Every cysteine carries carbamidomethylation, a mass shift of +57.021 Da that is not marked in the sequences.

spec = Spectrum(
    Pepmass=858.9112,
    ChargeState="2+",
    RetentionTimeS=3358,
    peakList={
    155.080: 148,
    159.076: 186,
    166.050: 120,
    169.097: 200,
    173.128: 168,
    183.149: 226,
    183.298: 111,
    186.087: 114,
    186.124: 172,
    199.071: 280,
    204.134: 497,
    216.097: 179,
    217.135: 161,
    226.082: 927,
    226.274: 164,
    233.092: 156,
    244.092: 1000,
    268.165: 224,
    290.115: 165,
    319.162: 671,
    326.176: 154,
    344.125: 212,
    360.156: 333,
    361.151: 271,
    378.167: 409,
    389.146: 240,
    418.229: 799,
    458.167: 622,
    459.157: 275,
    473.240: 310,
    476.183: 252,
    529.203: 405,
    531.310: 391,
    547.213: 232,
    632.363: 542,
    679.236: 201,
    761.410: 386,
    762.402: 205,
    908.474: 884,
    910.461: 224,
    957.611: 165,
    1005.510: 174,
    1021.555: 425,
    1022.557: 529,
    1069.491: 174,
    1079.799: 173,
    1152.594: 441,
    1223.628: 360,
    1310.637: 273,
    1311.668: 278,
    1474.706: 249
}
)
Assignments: 204.13 (y2), 319.16 (y3), 418.23 (y4), 531.31 (y5), 632.36 (y6), 761.41 (y7), 908.47 (y8), 1021.56 (y9), 1152.59 (y10), 1223.63 (y11), 244.09 (b2), 186.12 (y2-H2O), 226.08 (b2-H2O), 389.15 (b3-H2O), 476.18 (b4-H2O), 547.21 (b5-H2O), 679.24 (b6-NH3), 216.10 (a2), 159.08 (int(SA)), 290.12 (int(SAM)), 360.16 (int(FET-H2O)), 378.17 (int(FET)), 1022.56 (y9 isotope)
Top hit: ENYSAMIFETIVDGK
Match confidence: firm
Mods: none; Formula: C76H117N17O26S; Theoretical neutral mass: 1715.8076 Da; Backbone bonds with an ion: 11 of 14; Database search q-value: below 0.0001; Protein: Fatty acid synthase subunit beta (FAS1, P07149); Residues: 1731-1745; Organism: Saccharomyces cerevisiae; Observed mass: 1715.808 Da

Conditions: This sample is of Saccharomyces cerevisiae origin. Sample details: method: Orbitrap Fusion Lumos, C-terminal FLAG tag dataset. The enzyme used for digestion was trypsin.